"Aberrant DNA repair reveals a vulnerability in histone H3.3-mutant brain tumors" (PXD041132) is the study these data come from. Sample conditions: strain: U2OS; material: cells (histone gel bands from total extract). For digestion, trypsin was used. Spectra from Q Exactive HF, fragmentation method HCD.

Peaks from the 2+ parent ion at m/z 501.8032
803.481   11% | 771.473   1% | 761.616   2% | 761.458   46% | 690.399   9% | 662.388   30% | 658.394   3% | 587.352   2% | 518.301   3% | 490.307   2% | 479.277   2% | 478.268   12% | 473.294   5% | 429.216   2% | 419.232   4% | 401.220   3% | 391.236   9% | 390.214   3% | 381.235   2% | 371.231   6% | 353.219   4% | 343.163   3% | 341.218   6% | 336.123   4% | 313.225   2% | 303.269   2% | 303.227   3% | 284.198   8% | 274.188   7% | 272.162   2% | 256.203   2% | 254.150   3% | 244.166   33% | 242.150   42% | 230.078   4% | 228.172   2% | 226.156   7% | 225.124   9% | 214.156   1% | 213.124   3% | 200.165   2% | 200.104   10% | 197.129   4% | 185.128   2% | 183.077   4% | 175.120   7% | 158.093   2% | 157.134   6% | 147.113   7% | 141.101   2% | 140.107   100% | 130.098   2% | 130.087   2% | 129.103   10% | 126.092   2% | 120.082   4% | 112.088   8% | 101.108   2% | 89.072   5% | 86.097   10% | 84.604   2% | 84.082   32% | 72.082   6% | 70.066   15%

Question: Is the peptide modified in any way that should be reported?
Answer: Yes, it has propionylation on K2 and propionylation on K4.

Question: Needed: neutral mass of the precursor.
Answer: Take the m/z, subtract 1.00728, multiply what remains by 2, and you get 1001.592 Da.

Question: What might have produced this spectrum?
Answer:
* GK[Propionyl]VK[Propionyl]SFPK (probable, 90%)

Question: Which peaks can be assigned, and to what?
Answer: 70.066 [imm P], 72.082 [imm V], 84.082 [imm K-NH3], 101.108 [imm K], 120.082 [imm F], 129.103 [y1-H2O], 130.087 [y1-NH3], 147.113 [y1], 214.156 [a2], 225.124 [b2-NH3], 226.156 [y2-H2O], 242.150 [b2], 244.166 [y2], 254.150 [int. K[Propionyl]S-H2O], 256.203 [int. K[Propionyl]V-CO], 272.162 [int. K[Propionyl]S], 284.198 [int. K[Propionyl]V], 313.225 [a3], 341.218 [b3], 353.219 [int. VK[Propionyl]S-H2O], 371.231 [int. VK[Propionyl]S], 381.235 [y6²⁺], 391.236 [y3], 401.220 [int. K[Propionyl]SF-H2O], 419.232 [int. K[Propionyl]SF], 473.294 [y7²⁺], 478.268 [y4], 518.301 [int. VK[Propionyl]SF], 662.388 [y5], 761.458 [y6]